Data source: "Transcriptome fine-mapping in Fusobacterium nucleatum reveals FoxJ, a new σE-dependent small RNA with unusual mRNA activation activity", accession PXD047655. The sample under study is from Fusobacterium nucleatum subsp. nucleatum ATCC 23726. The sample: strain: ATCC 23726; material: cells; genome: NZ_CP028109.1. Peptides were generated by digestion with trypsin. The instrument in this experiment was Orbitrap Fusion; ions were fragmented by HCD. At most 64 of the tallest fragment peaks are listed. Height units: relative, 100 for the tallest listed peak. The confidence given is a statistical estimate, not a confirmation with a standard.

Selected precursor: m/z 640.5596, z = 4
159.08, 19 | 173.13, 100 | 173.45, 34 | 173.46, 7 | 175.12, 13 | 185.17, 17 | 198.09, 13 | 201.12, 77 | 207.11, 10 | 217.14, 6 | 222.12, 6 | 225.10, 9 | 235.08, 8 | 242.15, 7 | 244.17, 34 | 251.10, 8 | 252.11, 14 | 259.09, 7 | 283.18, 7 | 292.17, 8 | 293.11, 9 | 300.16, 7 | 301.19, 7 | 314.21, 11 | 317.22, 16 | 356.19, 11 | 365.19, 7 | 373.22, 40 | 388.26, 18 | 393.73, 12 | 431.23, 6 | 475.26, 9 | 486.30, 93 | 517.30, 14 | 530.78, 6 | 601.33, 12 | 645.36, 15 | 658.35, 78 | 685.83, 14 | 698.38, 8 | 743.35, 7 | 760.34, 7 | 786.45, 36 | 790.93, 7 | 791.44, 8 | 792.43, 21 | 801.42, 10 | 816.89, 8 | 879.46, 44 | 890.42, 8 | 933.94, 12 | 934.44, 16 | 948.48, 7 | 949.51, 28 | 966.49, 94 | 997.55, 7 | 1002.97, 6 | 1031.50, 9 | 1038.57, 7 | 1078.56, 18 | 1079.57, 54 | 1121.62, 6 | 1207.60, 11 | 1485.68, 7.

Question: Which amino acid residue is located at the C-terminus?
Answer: R, that is, arginine.

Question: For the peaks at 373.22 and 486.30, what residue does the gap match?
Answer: Delta = 113.08; match: leucine or isoleucine (L/I) (residue mass 113.08).

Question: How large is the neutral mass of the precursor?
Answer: Mass (neutral) 2558.209 Da, computed as (m/z − 1.00728) × 4.

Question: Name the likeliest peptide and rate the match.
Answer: GTGILNHSFFDYEEYKGDIPTR
Assignment confidence: secure

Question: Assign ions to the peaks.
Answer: b2 at 159.08 | y1 at 175.12 | b3-18 at 198.09 | y5-18^2 at 292.17 | y3-17 at 356.19 | int LNH at 365.19 | y3 at 373.22 | y7^2 at 393.73 | y8^2 at 475.26 | y4 at 486.30 | y9-18^2 at 530.78 | y5 at 601.33 | y6 at 658.35 | y11^2 at 685.83 | y12^2 at 743.35 | y7 at 786.45 | y13^2 at 816.89 | y14^2 at 890.42 | y15^2 at 933.94 | y15^2 M+1 at 934.44 | y8 at 949.51 | y9 at 1078.56 | y10 at 1207.60 | y12 at 1485.68
Looks chimeric with: SLLSSFQEAGIK [z=2] - b2 at 201.12 | b3 at 314.21 | y3 at 317.22 | y4 at 388.26 | y5 at 517.30 | y6 at 645.36 | y7 at 792.43 | y8 at 879.46 | y9 at 966.49 | y10 at 1079.57